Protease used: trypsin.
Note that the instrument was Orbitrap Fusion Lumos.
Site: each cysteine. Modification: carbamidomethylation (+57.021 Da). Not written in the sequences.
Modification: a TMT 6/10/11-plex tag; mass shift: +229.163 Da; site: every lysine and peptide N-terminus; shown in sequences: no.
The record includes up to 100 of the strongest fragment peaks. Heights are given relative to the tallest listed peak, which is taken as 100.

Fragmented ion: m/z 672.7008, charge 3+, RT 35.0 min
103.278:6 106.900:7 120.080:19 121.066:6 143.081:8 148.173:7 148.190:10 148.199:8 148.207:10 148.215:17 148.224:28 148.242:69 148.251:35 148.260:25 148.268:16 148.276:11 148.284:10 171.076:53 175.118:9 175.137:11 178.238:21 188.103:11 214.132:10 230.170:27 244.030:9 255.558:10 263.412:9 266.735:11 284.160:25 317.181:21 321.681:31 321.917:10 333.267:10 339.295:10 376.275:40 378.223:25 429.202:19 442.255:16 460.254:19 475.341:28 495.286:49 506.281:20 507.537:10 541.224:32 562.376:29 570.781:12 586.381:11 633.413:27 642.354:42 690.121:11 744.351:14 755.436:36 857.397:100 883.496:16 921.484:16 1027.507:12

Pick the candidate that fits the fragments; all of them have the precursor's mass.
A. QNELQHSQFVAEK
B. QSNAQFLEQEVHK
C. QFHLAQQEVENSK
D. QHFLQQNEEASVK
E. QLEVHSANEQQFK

Candidate D: QHFLQQNEEASVK.

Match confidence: 99%
Annotated peaks: 376.275 [y1], 475.341 [y2], 562.376 [y3], 633.413 [y4], 495.286 [b2], 642.354 [b3], 321.681 [b3^2+], 755.436 [b4], 378.223 [b4^2+], 883.496 [b5], 442.255 [b5^2+], 506.281 [b6^2+], 120.080 [Imm-F], 230.170 [intact tag]